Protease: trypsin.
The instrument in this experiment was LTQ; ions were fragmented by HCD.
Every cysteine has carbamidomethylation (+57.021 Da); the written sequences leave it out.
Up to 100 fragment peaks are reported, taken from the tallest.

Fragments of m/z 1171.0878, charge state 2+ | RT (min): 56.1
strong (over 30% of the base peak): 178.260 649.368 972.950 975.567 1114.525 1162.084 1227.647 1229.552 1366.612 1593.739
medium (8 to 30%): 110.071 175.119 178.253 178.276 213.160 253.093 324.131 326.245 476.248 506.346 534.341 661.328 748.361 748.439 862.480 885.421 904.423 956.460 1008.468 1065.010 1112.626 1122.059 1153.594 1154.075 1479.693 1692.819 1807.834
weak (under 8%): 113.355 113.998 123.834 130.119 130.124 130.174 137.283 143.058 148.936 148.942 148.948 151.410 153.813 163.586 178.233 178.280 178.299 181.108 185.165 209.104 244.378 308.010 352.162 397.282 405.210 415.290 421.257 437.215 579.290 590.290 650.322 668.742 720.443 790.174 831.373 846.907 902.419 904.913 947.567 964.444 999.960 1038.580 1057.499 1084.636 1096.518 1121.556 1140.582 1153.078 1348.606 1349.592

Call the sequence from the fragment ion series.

The precursor appears at m/z 1171.0878 with charge 2+; its neutral mass is 2340.161 Da.

The y series is read from the C-terminus and starts from water plus a proton (19.018):
y1 175.119: +156.101 = R
y3 405.210: +230.091 = a gap (could be E + T, or M + V, in either order)
y4 476.248: +71.038 = A
y5 590.290: +114.042 = N
y6 661.328: +71.038 = A
y7 748.361: +87.033 = S
y8 885.421: +137.060 = H
y9 956.460: +71.039 = A
y10 1057.499: +101.039 = T
y11 1114.525: +57.026 = G
y12 1229.552: +115.027 = D
y13 1366.612: +137.060 = H
y14 1479.693: +113.081 = L/I
y15 1593.739: +114.046 = N
y16 1692.819: +99.080 = V
y17 1807.834: +115.015 = D
Last y ion to MH+: 533.33 = a gap that this step does not resolve

Take a proton (1.007) as the start and read the b series from the N-terminus:
b2 213.160: +212.153 = a gap (could be L/I + V, in either order)
b3 326.245: +113.085 = L/I
b4 397.282: +71.037 = A
b5 534.341: +137.059 = H
b6 649.368: +115.027 = D
b7 748.439: +99.071 = V
b8 862.480: +114.041 = N
b9 975.567: +113.087 = L/I
b10 1112.626: +137.059 = H
b11 1227.647: +115.021 = D

Result: <212.153>LAHDVNLHDGTAHSANA<230.091>R, incomplete where a mass is shown. I and L are not distinguished.

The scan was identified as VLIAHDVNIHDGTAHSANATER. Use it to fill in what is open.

212.153 Da is VL, whose residues add up to 212.152.
230.091 Da is TE, whose residues add up to 230.090.
Whole peptide: calculated 2340.157 Da, measured 2340.161.

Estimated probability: 99%
Ions assigned: [(110.071, "imm(H)"), (175.119, "y1"), (181.108, "internal-AH-CO"), (185.165, "a2"), (209.104, "internal-AH"), (213.160, "b2"), (253.093, "internal-HD"), (324.131, "internal-AHD"), (326.245, "b3"), (352.162, "internal-HDV"), (397.282, "b4"), (405.210, "y3"), (437.215, "internal-IAHD"), (476.248, "y4"), (506.346, "a5"), (534.341, "b5"), (590.290, "y5"), (649.368, "b6"), (661.328, "y6"), (720.443, "a7"), (748.361, "y7"), (748.439, "b7"), (846.907, "y16^2"), (862.480, "b8"), (885.421, "y8"), (904.423, "y17^2"), (947.567, "a9"), (956.460, "y9"), (964.444, "y18-NH3^2"), (972.950, "y18^2"), (975.567, "b9"), (999.960, "y19-NH3^2"), (1008.468, "y19^2"), (1057.499, "y10"), (1065.010, "y20^2"), (1096.518, "y11-H2O"), (1112.626, "b10"), (1114.525, "y11"), (1121.556, "y21^2"), (1162.084, "precursor-H2O^2"), (1227.647, "b11"), (1229.552, "y12"), (1348.606, "y13-H2O"), (1349.592, "y13-NH3"), (1366.612, "y13"), (1479.693, "y14"), (1593.739, "y15"), (1692.819, "y16"), (1807.834, "y17")]